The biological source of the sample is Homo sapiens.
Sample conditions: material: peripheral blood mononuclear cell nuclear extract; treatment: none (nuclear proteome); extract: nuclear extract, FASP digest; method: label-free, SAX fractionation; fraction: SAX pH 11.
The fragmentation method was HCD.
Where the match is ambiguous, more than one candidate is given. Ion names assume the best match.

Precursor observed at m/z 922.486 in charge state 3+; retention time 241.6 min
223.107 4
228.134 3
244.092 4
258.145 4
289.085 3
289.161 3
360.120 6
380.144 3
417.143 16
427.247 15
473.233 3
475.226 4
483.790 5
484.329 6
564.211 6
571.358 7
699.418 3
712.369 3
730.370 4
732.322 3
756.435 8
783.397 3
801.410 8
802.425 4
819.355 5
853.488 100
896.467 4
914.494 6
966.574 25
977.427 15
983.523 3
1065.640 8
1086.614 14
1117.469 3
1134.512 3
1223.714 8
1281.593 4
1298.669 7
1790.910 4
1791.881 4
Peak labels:
y4	484.329
y5 +S	571.358
y6 +Q	699.418
y7 +G	756.435
y8 +P	853.488
y8^2+	427.247
y9 +L	966.574
y9^2+	483.790
y10 +V	1065.640
y12 +GT	1223.714
b3 +SAV	258.145
b5 +QS	473.233
b8 +GSL	730.370
b9 +A	801.410
b10 +L	914.494
b8-18	712.369
b9-18	783.397
b11-18	983.523
internal VQ	228.134
internal NE	244.092
Assignment: SAVQSGSLALSGGPSNEGTVLPGQSPVLR, probability 90%
Modifications: none
Explained intensity: 66%
Organism: Homo sapiens
Residues the ladder does not order: S1-V3, Q4-S5, G6-L8, S11-E17, G18-T19, P26-R29